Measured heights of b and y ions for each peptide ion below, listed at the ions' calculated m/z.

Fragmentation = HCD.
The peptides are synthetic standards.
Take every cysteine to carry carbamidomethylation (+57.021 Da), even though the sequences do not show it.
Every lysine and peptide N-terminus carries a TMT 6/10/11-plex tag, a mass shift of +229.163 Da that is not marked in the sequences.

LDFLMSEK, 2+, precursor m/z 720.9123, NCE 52
343.254 21 b1
376.276 13 y1
458.281 100 b2
505.318 3 y2
592.350 4 y3
605.350 18 b3
718.434 6 b4
723.391 2 y4

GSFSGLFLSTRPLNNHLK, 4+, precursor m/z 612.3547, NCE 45
287.192 7 b1
313.713 4 y3^2+
374.224 22 b2
376.276 100 y1
489.360 63 y2
521.292 22 b3
532.824 5 y7^2+
608.324 29 b4
610.875 2 y8^2+
626.419 6 y3
661.399 4 y9^2+
665.346 88 b5
691.885 5 b11^2+
704.915 13 y10^2+
740.462 3 y4
761.457 10 y11^2+
778.430 36 b6
796.954 2 b13^2+
834.991 4 y12^2+
853.975 7 b14^2+
910.996 7 b15^2+
925.498 15 b7
1064.641 7 y7

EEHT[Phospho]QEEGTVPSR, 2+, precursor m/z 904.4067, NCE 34
175.119 31 y1
359.213 100 b1
458.272 13 y4
488.255 69 b2
616.341 53 y6
625.314 36 b3
745.384 26 y7
874.427 20 y8
1002.485 61 y9

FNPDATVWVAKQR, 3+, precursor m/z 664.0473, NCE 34
175.119 29 y1
303.178 8 y2
330.721 3 y3^2+
366.240 9 y4^2+
377.239 30 b1
415.774 9 y5^2+
491.282 51 b2
508.814 28 y6^2+
558.348 15 y7^2+
588.334 3 b3
608.872 7 y8^2+
644.390 100 y9^2+
660.435 9 y3
701.904 4 y10^2+
703.361 54 b4
731.473 27 y4
750.430 46 y11^2+
774.398 14 b5
807.452 27 y12^2+
830.541 20 y5
844.482 9 b11^2+
875.446 24 b6
908.512 18 b12^2+
974.514 20 b7
1016.620 21 y6
1115.689 5 y7
1160.594 3 b8
1216.736 4 y8
1287.773 2 y9
1499.853 3 y11

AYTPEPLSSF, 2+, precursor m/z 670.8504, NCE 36
166.086 15 y1
253.118 9 y2
301.207 9 b1
340.150 2 y3
464.271 14 b2
550.287 4 y5
565.318 45 b3
662.371 2 b4
791.414 100 b5
888.466 4 b6
1001.551 6 b7
1088.583 2 b8

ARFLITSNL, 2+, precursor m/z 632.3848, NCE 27
132.102 2 y1
246.145 15 y2
333.177 7 y3
359.234 4 b4^2+
415.776 18 b5^2+
434.225 12 y4
457.308 6 b2
466.300 12 b6^2+
509.816 19 b7^2+
566.837 100 b8^2+
604.377 3 b3
717.461 6 b4
830.545 18 b5
931.593 10 b6
963.562 5 y8
1018.625 11 b7
1132.668 5 b8

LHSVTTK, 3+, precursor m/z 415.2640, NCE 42
240.660 83 b2^2+
284.176 33 b3^2+
333.710 1 b4^2+
343.254 100 b1
376.276 50 y1
477.323 40 y2
480.313 47 b2
567.345 16 b3
578.371 37 y3
677.440 3 y4

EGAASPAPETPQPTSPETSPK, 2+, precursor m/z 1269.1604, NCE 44
359.213 27 b1
376.276 27 y1
416.234 33 b2
473.328 100 y2
487.271 80 b3
558.308 68 b4
560.361 20 y3
645.341 72 b5
661.408 17 y4
742.393 8 b6
790.451 3 y5
813.430 36 b7
814.422 6 y13^2+
887.504 30 y6
910.483 1 b8
974.536 10 y7
1039.526 12 b9
1075.583 3 y8
1140.573 6 b10
1172.636 16 y9
1365.685 1 b12
1397.747 3 y11

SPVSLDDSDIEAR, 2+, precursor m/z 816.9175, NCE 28
175.119 23 y1
246.156 77 y2
317.202 100 b1
375.199 5 y3
488.283 76 y4
513.323 18 b3
600.355 12 b4
603.310 1 y5
658.820 8 y12^2+
690.342 53 y6
713.440 8 b5
805.369 35 y7
828.466 31 b6
920.396 7 y8
943.493 29 b7
1030.525 2 b8
1033.480 6 y9
1120.512 11 y10
1145.552 31 b9
1258.636 4 b10
1316.633 32 y12
1387.679 11 b11
1458.716 4 b12

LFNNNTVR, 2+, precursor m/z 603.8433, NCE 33
175.119 100 y1
274.187 36 y2
343.254 50 b1
490.323 29 b2
717.364 18 y6
718.409 23 b4
832.451 32 b5
864.432 76 y7
933.499 42 b6
1032.568 48 b7

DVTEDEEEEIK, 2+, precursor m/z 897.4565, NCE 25
345.197 32 b1
376.276 72 y1
444.266 36 b2
489.360 48 y2
545.313 20 b3
618.402 37 y3
674.356 28 b4
747.445 28 y4
789.383 100 b5
876.488 29 y5
918.425 20 b6
1005.530 80 y6
1047.468 25 b7
1120.557 21 y7
1305.553 22 b9
1350.647 17 y9
1418.637 15 b10
1449.716 14 y10

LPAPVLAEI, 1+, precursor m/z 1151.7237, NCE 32
261.145 2 y2
343.254 100 b1
440.307 18 b2
445.266 4 y4
511.344 78 b3
608.397 5 b4
641.387 30 y6
707.465 41 b5
712.424 2 y7
809.477 32 y8
820.549 32 b6
891.586 23 b7
1020.629 19 b8

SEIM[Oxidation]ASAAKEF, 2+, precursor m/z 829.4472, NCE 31
317.202 30 b1
446.245 100 b2
559.329 74 b3
652.387 34 y3
682.386 29 b9^2+
706.364 25 b4
723.424 35 y4
746.908 51 b10^2+
777.401 15 b5
794.461 43 y5
864.433 15 b6
881.493 47 y6
935.471 12 b7
952.530 49 y7
1006.508 7 b8
1099.566 15 y8
1212.650 11 y9
1341.692 4 y10